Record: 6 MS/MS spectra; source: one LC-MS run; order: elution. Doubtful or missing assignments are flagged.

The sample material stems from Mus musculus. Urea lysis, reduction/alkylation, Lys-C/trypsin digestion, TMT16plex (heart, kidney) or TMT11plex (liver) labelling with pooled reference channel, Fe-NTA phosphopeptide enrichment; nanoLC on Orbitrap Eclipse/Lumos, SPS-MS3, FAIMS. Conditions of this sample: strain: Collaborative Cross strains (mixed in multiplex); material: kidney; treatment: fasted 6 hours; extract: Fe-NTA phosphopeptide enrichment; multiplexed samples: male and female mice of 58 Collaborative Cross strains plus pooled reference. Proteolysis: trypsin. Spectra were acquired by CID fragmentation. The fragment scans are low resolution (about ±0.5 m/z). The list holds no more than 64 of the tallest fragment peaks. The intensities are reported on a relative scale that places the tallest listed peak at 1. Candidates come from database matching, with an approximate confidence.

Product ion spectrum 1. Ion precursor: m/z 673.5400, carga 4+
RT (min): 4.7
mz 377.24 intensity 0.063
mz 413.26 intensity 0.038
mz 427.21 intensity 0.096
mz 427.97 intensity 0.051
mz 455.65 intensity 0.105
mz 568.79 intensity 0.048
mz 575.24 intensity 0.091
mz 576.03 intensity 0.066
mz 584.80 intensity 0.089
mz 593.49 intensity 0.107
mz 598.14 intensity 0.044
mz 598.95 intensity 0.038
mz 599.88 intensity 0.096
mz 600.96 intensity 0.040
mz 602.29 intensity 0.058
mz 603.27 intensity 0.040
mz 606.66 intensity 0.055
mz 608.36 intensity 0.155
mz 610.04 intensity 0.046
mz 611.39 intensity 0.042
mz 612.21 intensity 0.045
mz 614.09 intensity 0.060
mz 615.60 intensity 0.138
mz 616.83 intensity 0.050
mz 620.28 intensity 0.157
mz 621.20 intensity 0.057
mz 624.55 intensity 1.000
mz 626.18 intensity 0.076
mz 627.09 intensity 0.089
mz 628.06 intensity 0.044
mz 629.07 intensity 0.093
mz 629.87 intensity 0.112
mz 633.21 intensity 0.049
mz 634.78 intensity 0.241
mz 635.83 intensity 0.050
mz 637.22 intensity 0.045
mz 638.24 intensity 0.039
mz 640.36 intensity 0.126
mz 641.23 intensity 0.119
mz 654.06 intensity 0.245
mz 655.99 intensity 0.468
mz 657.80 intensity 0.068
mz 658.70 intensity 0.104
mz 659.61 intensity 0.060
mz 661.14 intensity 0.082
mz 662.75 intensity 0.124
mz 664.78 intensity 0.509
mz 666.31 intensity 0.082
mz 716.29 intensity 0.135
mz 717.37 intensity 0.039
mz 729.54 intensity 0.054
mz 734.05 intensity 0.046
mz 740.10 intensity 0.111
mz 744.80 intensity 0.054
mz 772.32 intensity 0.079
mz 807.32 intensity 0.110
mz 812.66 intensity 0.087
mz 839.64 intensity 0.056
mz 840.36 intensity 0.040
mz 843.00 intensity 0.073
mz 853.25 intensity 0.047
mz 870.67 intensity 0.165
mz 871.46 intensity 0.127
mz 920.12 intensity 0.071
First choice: [TMTpro]-GAPADHGPEGSGGERHS[Phospho]DTDSDR [50%]; alternatively [TMTpro]-GAPADHGPEGS[Phospho]GGERHSDTDSDR [25%]; alternatively [TMTpro]-GAPADHGPEGSGGERHSDT[Phospho]DSDR [15%]; alternatively [TMTpro]-GAPADHGPEGSGGERHSDTDS[Phospho]DR [5%]
Positional isomers that this scan does not fully resolve.
From protein: Translocation protein SEC62 (Sec62, Q8BU14) | Protein positions: 325-347
Peak assignments for the leading candidate: 377.24 y3, 593.49 y5, 584.80 y9++, 716.29 b5, 427.21 b6++, 455.65 b7++, 575.24 y5-H2O, 717.37 b5 iso1

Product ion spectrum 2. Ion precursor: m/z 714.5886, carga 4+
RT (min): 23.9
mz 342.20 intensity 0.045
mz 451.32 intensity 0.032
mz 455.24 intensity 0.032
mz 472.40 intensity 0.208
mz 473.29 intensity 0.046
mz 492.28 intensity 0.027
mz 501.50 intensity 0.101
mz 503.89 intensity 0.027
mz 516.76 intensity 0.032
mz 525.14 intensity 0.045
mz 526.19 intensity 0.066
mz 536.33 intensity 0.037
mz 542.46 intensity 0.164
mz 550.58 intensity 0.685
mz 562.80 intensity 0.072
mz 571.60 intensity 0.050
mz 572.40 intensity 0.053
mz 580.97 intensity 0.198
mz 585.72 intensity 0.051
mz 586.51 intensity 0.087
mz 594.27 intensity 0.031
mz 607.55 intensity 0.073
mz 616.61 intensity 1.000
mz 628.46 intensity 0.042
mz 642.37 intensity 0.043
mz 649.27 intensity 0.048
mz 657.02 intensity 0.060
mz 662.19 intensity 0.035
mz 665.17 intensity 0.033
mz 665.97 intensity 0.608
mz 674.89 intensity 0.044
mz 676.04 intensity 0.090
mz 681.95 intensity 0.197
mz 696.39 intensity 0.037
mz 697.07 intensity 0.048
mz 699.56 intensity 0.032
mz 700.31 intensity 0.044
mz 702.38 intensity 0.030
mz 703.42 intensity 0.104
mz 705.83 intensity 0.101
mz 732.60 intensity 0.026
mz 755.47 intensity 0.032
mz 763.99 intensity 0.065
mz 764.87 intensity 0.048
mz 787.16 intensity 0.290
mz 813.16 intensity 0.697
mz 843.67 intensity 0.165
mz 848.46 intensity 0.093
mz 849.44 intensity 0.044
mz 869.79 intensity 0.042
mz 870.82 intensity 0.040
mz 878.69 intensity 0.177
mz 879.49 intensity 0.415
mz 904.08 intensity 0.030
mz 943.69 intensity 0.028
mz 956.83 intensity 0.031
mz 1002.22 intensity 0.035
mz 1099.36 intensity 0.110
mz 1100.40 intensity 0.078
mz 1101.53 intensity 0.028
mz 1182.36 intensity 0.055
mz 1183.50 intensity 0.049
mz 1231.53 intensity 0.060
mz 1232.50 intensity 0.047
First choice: [TMTpro]-HSLSSESQAPEDIAPPGSS[Phospho]PHANR [85%]; alternatively [TMTpro]-HSLSSESQAPEDIAPPGS[Phospho]SPHANR [15%]
Positional isomers that this scan does not fully resolve.
PTMs: a TMTpro tag on the N-terminus and phosphorylation on S19 | Formula: C110[13C]7H185N34[15N]2O45P | Error: +1.6 ppm | Matched intensity: 52% | From protein: Epidermal growth factor receptor kinase substrate 8-like protein 2 (Eps8l2, Q99K30) | Protein positions: 465-488
Peak assignments for the leading candidate: 594.27 y5, 1099.36 y10, 550.58 y10++, 813.16 y15++, 542.46 y15+++, 580.97 b8++, 1231.53 b9, 616.61 b9++, 787.16 b12++, 843.67 b13++, 878.69 b14++, 342.20 y3-H2O, 763.99 y15-H3PO4++, 848.46 y7 or y16++, 1100.40 y10 iso1, 1232.50 b9 iso1

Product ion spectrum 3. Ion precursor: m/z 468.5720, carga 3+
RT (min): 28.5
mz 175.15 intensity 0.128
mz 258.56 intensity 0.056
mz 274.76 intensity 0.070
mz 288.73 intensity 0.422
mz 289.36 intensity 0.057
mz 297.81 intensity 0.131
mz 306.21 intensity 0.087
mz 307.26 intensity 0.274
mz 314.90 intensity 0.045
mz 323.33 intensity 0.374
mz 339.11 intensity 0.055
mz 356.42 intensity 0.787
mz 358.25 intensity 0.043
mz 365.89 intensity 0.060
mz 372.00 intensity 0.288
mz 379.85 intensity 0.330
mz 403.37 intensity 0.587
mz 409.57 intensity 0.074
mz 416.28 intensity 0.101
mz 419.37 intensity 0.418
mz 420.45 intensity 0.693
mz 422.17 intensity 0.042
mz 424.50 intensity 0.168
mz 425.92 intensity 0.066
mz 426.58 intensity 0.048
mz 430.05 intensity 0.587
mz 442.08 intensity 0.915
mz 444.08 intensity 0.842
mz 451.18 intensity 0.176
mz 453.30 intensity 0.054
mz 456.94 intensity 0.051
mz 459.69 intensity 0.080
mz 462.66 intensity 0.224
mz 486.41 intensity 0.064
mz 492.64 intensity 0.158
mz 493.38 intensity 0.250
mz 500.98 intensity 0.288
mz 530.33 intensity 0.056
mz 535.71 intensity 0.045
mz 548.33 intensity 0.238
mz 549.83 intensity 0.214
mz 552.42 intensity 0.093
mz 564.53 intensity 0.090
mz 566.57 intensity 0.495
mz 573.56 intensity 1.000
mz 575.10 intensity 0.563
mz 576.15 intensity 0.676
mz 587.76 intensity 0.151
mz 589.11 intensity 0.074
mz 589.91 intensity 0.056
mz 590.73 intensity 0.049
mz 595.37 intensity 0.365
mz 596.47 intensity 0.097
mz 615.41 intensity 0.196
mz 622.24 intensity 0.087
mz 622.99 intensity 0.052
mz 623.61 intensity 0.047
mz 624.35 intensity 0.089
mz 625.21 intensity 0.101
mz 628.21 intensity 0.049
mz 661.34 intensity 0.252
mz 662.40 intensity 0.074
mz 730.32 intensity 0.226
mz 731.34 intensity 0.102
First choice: [TMTpro]-DRS[Phospho]LEIMR [99%]
PTMs: a TMTpro tag on the N-terminus and phosphorylation on S3 | Formula: C49[13C]7H100N15[15N]2O20PS | Error: -1.6 ppm | Matched intensity: 28% | From protein: Secreted phosphoprotein 24 (Spp2, Q8K1I3) | Protein positions: 172-179
Peak assignments: 175.15 y1, 306.21 y2, 419.37 y3, 548.33 y4, 274.76 y4++, 661.34 y5, 492.64 y7++, 288.73 b2++, 549.83 b6++, 615.41 b7++, 530.33 y4-H2O, 365.89 y6-H3PO4++, 323.33 b3-H3PO4++, 379.85 b4-H3PO4++, 500.98 b6-H3PO4++, 566.57 b7-H3PO4++, 462.66 parent-H2O+++, 662.40 y5 iso1

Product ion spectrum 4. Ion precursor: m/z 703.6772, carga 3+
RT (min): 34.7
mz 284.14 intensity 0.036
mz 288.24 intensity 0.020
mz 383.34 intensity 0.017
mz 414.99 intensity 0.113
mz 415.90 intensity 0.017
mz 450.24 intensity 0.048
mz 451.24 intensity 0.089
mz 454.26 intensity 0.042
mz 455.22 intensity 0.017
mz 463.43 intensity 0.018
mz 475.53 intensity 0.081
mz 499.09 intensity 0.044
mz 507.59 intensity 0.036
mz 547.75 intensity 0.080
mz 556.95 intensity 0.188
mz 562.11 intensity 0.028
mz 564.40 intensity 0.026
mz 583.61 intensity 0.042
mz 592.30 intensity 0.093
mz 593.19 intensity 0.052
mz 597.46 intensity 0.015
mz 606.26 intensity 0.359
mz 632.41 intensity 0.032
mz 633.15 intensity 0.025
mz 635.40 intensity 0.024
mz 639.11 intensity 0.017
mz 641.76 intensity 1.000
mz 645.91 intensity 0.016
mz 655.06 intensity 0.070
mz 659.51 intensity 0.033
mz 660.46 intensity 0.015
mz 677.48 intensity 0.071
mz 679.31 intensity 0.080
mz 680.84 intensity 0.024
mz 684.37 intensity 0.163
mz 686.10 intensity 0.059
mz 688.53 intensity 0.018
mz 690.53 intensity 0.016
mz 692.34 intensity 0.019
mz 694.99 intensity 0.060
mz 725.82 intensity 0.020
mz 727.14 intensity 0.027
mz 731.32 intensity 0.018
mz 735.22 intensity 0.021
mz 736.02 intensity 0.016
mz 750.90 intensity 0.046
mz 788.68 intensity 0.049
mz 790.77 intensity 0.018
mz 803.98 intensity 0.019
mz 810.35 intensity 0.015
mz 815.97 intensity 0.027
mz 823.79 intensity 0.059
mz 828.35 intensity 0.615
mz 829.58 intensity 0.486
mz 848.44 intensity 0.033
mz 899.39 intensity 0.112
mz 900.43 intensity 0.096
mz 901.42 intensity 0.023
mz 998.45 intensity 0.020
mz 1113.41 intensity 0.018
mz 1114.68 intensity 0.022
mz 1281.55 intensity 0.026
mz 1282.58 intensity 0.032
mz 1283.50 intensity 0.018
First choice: [TMTpro]-STS[Phospho]PAPADVAPAQEDLR [55%]; alternatively [TMTpro]-S[Phospho]TSPAPADVAPAQEDLR [35%]; alternatively [TMTpro]-ST[Phospho]SPAPADVAPAQEDLR [5%]
Positional isomers that this scan does not fully resolve.
From protein: Ras GTPase-activating protein-binding protein 1 (G3bp1, P97855) | Protein positions: 229-245
Peak assignments for the leading candidate: 899.39 y8, 450.24 y8++, 998.45 y9, 606.26 b9++, 562.11 b3-H3PO4, 659.51 b4-H3PO4, 592.30 b10-H3PO4++, 680.84 b11-H2O++, 414.99 y7++ or b5++, 547.75 b8-H2O++ or b8-NH3++, 641.76 y12++ or b10++, 828.35 y7 or b5, 660.46 b4-H3PO4 iso1

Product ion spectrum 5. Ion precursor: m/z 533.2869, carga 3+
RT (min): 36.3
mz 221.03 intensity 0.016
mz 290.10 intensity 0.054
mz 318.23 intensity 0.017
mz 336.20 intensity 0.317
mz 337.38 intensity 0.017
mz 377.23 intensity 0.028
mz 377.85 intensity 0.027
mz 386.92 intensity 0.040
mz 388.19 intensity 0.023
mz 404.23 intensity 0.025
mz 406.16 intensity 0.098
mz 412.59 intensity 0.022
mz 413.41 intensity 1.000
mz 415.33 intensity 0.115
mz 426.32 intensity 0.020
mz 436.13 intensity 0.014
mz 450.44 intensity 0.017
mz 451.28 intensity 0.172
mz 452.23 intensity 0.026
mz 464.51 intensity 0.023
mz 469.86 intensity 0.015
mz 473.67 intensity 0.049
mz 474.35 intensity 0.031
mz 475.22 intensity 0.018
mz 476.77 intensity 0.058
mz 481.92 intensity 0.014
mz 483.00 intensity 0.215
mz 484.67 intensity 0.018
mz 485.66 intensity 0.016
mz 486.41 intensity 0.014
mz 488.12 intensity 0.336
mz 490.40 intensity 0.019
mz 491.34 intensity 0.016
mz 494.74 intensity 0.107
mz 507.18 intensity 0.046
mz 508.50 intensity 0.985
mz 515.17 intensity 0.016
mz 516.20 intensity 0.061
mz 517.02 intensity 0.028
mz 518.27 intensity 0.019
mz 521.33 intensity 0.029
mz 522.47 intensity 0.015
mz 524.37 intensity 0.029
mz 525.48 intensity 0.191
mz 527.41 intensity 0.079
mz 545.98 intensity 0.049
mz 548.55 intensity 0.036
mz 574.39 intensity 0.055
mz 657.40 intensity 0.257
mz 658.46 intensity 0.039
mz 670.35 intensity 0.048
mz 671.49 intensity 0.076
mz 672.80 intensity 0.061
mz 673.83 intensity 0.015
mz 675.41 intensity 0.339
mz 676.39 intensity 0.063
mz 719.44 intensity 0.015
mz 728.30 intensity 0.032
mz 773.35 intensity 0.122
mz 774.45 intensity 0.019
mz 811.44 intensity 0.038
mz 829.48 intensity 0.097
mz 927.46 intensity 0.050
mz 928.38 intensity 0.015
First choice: [TMTpro]-TS[Phospho]SLPGYGK[TMTpro] [50%]; alternatively [TMTpro]-TSS[Phospho]LPGYGK[TMTpro] [40%]; alternatively [TMTpro]-T[Phospho]SSLPGYGK[TMTpro] [5%]
Positional isomers that this scan does not fully resolve.
From protein: Actin-binding LIM protein 1 (Ablim1, Q8K4G5) | Protein positions: 736-744
Peak assignments for the leading candidate: 451.28 y1, 508.50 y2, 671.49 y3, 336.20 y3++, 728.30 y4, 413.41 y5++, 406.16 b1, 773.35 b4, 927.46 b6, 545.98 b7++, 574.39 b8++, 675.41 b4-H3PO4, 386.92 b5-H3PO4++, 829.48 b6-H3PO4, 415.33 b6-H3PO4++, 525.48 b8-H3PO4++, 452.23 y1 iso1, 676.39 b4-H3PO4 iso1, 774.45 b4 iso1, 928.38 b6 iso1

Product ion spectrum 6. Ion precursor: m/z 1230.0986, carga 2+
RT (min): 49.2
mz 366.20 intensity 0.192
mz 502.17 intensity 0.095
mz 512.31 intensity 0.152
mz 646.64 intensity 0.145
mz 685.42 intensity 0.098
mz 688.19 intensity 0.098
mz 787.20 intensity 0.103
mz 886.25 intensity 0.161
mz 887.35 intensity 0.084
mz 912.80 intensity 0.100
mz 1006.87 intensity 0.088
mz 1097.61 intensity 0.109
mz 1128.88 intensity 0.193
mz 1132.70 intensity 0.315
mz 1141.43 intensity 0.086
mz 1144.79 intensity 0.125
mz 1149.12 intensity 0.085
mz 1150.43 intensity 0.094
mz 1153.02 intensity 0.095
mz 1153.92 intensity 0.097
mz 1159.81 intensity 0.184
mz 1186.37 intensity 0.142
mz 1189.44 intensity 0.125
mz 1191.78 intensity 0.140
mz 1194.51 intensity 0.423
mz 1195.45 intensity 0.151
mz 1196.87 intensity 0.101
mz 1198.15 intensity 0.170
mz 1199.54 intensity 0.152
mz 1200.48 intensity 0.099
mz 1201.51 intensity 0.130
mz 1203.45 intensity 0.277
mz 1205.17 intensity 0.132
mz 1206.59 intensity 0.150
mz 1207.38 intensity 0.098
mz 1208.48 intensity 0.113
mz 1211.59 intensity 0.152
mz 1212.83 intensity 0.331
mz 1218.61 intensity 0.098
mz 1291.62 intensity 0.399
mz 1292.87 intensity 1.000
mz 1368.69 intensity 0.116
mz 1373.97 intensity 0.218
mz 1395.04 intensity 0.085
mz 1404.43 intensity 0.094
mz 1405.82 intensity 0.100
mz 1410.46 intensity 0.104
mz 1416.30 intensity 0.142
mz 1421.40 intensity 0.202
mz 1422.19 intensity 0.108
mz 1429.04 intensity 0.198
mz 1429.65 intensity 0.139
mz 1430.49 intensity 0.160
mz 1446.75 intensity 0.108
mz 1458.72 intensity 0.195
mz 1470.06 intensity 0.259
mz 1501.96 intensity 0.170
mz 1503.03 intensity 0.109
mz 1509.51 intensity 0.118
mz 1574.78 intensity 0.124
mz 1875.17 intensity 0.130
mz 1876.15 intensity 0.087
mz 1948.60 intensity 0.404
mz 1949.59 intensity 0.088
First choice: [Acetyl]-SSDTSPAVVTT[Phospho]PPPPSMPHK[TMTpro] [75%]; alternatively [Acetyl]-SSDTSPAVVT[Phospho]TPPPPSMPHK[TMTpro] [5%]; alternatively something unlisted [20%]
Positional isomers that this scan does not fully resolve.
Peak assignments for the leading candidate: 685.42 y3, 1097.61 y7, 1194.51 y8, 1291.62 y9, 688.19 b7, 787.20 b8, 886.25 b9, 1574.78 y12-H3PO4, 502.17 b5-H2O, 1150.43 b11-H2O, 1458.72 b15-H3PO4, 887.35 b9 iso1, 1195.45 y8 iso1